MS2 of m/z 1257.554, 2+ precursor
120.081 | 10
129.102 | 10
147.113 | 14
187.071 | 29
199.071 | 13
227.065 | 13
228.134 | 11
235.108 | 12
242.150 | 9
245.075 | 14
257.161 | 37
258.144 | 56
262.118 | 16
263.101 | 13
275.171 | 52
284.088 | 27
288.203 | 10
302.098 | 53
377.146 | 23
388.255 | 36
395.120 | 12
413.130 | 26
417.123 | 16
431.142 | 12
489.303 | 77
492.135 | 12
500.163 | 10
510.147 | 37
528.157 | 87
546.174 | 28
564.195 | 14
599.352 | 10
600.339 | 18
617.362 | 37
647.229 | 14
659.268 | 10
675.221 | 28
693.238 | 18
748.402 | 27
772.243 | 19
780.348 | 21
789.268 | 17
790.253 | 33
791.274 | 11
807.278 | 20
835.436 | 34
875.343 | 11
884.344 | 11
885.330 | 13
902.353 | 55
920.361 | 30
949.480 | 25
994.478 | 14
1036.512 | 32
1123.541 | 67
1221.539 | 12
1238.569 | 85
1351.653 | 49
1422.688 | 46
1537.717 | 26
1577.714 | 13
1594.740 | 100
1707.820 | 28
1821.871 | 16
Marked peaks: 1594.74 -> y15, 528.16 -> b5-18, 1238.57 -> y11, 489.30 -> y4, 1123.54 -> y10, 258.14 -> y2-17, 902.35 -> b8-18, 302.10 -> b3, 275.17 -> y2, 1351.65 -> y12, 1422.69 -> y13, 617.36 -> y5, 257.16 -> y2-18, 388.26 -> y3, 835.44 -> y7, 790.25 -> b7-17, 1036.51 -> y9, 920.36 -> b8, 187.07 -> int GE, 1707.82 -> y16, 675.22 -> b6-18, 748.40 -> y6, 284.09 -> b3-18, 413.13 -> b4-18, 1537.72 -> y14, 949.48 -> y8, 377.15 -> int DFN, 807.28 -> b7, 693.24 -> b6, 600.34 -> y5-17, 789.27 -> b7-18, 1821.87 -> y17, 417.12 -> int DGED, 262.12 -> int FN, 147.11 -> y1, 245.08 -> b2, 263.10 -> int DF, 1577.71 -> y15-17, 227.07 -> b2-18, 235.11 -> int DF-28, 431.14 -> b4, 1221.54 -> y11-17, 228.13 -> int NL, 599.35 -> y5-18, 120.08 -> imm F, 129.10 -> y1-18, 242.15 -> int IQ
Top candidate: EDGEDFNLGDALDSSNSMQTIQK
How sure: 99%
Molecular formula: C102H160N28O44S | Backbone bonds with an ion: 20 of 22 | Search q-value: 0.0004 | Source protein: Keratin, type I cytoskeletal 18 (KRT18, P05783) | Position in protein: 385-407 | Species: Homo sapiens

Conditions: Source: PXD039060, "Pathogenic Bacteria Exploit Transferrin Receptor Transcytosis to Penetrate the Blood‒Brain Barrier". The sample is from Homo sapiens. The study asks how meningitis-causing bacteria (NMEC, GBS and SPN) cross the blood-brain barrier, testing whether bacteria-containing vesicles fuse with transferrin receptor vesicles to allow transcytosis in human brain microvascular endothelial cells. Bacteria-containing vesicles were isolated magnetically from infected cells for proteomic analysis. Proteins were digested with trypsin. The instrument in this experiment was Q Exactive HF; ions were fragmented by HCD.